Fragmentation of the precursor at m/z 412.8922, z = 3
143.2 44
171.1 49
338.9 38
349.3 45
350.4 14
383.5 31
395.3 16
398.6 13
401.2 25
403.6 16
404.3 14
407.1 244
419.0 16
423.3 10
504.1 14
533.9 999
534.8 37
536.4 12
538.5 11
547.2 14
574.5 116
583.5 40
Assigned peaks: 143.2 = a2; 171.1 = b2; 401.2 = b4; 407.1 = precursor-H2O^3; 533.9 = y8^2; 574.5 = y9-H2O^2; 583.5 = y9^2
Candidates:
1. AVTEHYLYIK 99%
Chemical formula: C59H89N13O16 | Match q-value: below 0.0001 | Observed mass: 1235.655 Da | Stretches of unproven order: T3-E4, H5-K10

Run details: Species in the dataset: Bathymodiolus thermophilus and Bathymodiolus azoricus. Sample conditions: material: gill tissue. The proteins were cleaved with trypsin. Low-resolution MS/MS; allow 0.5 m/z on fragment masses.